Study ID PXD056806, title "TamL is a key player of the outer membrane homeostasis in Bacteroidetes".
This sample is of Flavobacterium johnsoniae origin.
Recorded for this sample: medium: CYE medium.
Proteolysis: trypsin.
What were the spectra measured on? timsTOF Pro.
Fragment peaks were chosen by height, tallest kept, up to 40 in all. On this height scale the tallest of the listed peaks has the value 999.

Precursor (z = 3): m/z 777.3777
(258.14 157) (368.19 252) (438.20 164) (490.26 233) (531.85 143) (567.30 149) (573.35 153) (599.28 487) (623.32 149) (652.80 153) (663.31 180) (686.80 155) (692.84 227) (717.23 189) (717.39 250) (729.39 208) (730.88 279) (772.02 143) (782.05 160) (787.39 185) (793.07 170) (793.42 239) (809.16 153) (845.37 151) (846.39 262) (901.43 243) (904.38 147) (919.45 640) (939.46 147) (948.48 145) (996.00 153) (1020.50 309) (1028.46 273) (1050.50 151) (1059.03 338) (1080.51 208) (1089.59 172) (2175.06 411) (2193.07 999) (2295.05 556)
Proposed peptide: SNAYFEKLDELTSDNISQQK 0.90
Precursor error: +1.7 ppm
Explained intensity: 28%
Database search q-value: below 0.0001
From protein: histidine kinase (Fjoh_3354, A5FEK4)
Neutral mass: 2329.111 Da
Fragment matches: 919.45 y8, 599.28 b10²⁺, 1020.50 y9, 717.39 y6, 901.43 y8-H2O, 490.26 y4, 258.14 y2-NH3, 1050.50 b9-H2O, 567.30 y10²⁺, 939.46 y16-NH3²⁺